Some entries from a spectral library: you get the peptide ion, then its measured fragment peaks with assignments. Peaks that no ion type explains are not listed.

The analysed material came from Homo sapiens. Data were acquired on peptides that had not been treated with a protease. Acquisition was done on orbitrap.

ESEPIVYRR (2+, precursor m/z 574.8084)
86.097	3 "immonium L/I"
102.056	4 "a1"
112.087	2 "immonium R-NH3"
136.076	2 "immonium Y"
175.120	7 "y1"
189.088	1 "a2"
199.072	3 "b2-H2O"
217.083	2 "b2"
328.114	1 "b3-H2O"
477.258	2 "y3-NH3"
494.284	1 "y3"
566.303	1 "prec-NH3(2+)"
593.352	1 "y4"
629.381	1 "internal PIVYR"
689.410	2 "y5-NH3"
786.465	12 "y6-NH3"
803.490	39 "y6"
914.521	2 "y7-H2O"
932.537	2 "y7"
974.500	3 "b8"
1019.567	11 "y8"
1148.607	100 "prec"
ID confidence: 0.99

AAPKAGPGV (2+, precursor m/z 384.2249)
84.082	7 "immonium K-NH3"
115.087	16 "a2"
118.087	2 "y1"
143.082	11 "b2"
226.156	2 "internal PK"
272.161	3 "y3"
297.193	1 "internal APK"
329.182	1 "y4"
354.215	2 "internal PKAG"
400.220	3 "y5"
508.288	4 "internal PKAGPG"
528.315	5 "y6"
625.368	100 "y7"
ID confidence: 0.99

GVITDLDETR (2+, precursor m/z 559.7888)
84.044	1 "immonium E-H2O"
86.097	82 "immonium L/I"
129.103	31 "a2"
157.098	14 "b2"
175.119	8 "y1"
187.145	8 "internal IT-CO"
197.129	2 "internal IT-H2O"
201.123	3 "internal DL-CO"
215.139	11 "internal IT"
217.082	2 "internal TD"
229.117	1 "internal DL"
270.181	7 "b3"
276.167	10 "y2"
312.157	1 "internal ITD-H2O"
330.166	2 "internal ITD"
371.229	2 "b4"
405.208	11 "y3"
520.237	14 "y4"
633.321	32 "y5"
748.348	53 "y6"
831.387	3 "y7-H2O"
849.396	100 "y7"
944.457	4 "b9"
962.477	31 "y8"
ID confidence: 0.99

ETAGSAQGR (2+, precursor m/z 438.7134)
74.061	11 "immonium T"
101.072	14 "immonium Q"
203.102	9 "a2"
213.087	9 "b2-H2O"
232.142	14 "y2"
360.200	17 "y3"
431.236	42 "y4"
518.266	29 "y5"
575.289	100 "y6"
646.327	82 "y7"
ID confidence: 0.99